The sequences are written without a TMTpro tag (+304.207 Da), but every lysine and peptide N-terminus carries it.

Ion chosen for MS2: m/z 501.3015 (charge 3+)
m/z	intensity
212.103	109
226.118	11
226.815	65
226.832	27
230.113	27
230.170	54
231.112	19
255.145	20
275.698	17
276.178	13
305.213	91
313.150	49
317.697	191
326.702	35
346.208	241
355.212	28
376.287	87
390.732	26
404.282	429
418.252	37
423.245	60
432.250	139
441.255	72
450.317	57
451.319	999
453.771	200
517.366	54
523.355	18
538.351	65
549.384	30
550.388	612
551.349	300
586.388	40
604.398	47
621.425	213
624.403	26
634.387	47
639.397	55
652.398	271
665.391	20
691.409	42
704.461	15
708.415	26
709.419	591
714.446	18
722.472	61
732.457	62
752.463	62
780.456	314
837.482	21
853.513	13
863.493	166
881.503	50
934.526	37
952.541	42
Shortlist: {"VLSQMTSK": 0.99}
PTMs: only the fixed ones; Chemical formula: C53[13C]14H118N12[15N]4O19S; Precursor error: -0.3 ppm; Bond coverage: 7 of 7; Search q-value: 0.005
Peak assignments:
tag ion	305.213
a1	376.287
b1	404.282
y1	451.319
b2	517.366
y2	538.351
b3-H2O	586.388
b3	604.398
y3	639.397
a4	704.461
b4-H2O	714.446
b4	732.457
b5	863.493
Likely also present: VFTGATAVK (3+), giving y2 550.388, b2 551.349, y3 621.425, b3 652.398, b4 709.419, y4 722.472, b5 780.456, b6 881.503, b7 952.541

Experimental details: Taxonomy: Bdellovibrio bacteriovorus HD100. Sample details: strain: HD100 and K-12 MG1655; material: cell pellet; genotype: wild type; medium: Ca/HEPES buffer. Proteins were cut into peptides with trypsin. Instrument | Orbitrap Fusion Lumos.